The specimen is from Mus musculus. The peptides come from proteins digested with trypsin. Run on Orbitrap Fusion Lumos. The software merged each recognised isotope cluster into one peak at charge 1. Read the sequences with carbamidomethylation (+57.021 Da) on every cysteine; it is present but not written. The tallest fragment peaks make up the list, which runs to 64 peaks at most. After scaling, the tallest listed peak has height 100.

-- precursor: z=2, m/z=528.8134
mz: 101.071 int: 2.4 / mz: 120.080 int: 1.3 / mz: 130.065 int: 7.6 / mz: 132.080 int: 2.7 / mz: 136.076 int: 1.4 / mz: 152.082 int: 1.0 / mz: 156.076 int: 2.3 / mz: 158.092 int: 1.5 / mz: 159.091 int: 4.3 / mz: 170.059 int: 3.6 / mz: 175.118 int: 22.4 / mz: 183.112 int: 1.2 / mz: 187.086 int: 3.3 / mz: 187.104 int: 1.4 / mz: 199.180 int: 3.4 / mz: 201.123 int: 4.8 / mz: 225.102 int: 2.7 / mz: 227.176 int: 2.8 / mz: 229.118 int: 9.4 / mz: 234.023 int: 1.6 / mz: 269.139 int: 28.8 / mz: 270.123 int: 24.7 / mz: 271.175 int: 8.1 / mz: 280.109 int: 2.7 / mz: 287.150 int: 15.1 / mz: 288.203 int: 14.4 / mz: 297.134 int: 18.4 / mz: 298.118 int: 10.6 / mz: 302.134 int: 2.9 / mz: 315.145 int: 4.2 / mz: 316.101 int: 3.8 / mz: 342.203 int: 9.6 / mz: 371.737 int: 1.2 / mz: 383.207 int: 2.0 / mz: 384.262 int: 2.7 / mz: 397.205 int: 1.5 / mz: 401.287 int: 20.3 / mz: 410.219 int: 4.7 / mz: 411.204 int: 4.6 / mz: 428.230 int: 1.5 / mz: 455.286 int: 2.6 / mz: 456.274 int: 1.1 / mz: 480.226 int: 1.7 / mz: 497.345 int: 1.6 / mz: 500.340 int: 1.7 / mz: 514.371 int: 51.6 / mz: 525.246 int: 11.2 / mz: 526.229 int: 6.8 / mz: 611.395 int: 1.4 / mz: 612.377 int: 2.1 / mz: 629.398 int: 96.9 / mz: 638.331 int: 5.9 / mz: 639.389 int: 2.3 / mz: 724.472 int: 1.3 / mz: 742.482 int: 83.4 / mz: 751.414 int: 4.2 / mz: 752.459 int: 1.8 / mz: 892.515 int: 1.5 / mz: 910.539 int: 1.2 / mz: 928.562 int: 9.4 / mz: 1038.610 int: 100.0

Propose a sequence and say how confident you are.
  QWIDLLLR, 99%

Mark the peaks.
101.071 is a1 | 158.092 is y1-NH3 | 159.091 is immonium W | 175.118 is y1 | 199.180 is internal LL-CO | 201.123 is internal ID-CO | 227.176 is internal LL | 229.118 is internal ID | 271.175 is y2-NH3 | 287.150 is a2 | 288.203 is y2 | 297.134 is b2-H2O | 298.118 is b2-NH3 | 315.145 is b2 | 342.203 is internal IDL | 384.262 is y3-NH3 | 401.287 is y3 | 410.219 is b3-H2O | 411.204 is b3-NH3 | 428.230 is b3 | 455.286 is internal IDLL | 456.274 is y7-NH3^2+ | 497.345 is y4-NH3 | 514.371 is y4 | 525.246 is b4-H2O | 526.229 is b4-NH3 | 612.377 is y5-NH3 | 629.398 is y5 | 638.331 is b5-H2O | 724.472 is y6-H2O | 742.482 is y6 | 751.414 is b6-H2O | 928.562 is y7

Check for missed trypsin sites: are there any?
It has none.